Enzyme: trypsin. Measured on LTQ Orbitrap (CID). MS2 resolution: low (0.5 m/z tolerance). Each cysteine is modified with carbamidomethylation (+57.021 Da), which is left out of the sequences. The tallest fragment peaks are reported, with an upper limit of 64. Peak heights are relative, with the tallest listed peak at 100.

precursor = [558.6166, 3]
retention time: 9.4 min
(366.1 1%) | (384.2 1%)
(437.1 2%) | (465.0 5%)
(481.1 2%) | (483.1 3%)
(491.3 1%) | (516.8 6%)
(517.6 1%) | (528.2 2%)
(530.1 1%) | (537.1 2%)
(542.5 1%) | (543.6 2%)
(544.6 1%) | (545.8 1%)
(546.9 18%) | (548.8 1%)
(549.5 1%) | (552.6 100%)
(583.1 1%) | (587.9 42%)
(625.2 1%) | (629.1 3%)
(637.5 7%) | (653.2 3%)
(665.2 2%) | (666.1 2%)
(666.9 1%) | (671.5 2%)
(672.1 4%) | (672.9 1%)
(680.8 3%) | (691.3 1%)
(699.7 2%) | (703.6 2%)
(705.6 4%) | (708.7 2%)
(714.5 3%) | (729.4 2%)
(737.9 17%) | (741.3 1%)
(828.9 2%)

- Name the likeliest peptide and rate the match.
  QANSVAAANRAEQTSR (confident)

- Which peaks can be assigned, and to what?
  y8++ at 481.1; y9++ at 516.8; y11++ at 587.9; y12++ at 637.5; y13++ at 680.8; y14++ at 737.9

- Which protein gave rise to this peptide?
  Lipoprotein (lp_1369, F9UNC9), residues 30 to 45.

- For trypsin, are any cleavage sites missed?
  1; cleavage was missed after R10.

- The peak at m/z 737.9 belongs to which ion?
  The signal at m/z 737.9 is annotated y14++: the last 14 residues (NSVAAANRAEQTSR), charge 2+.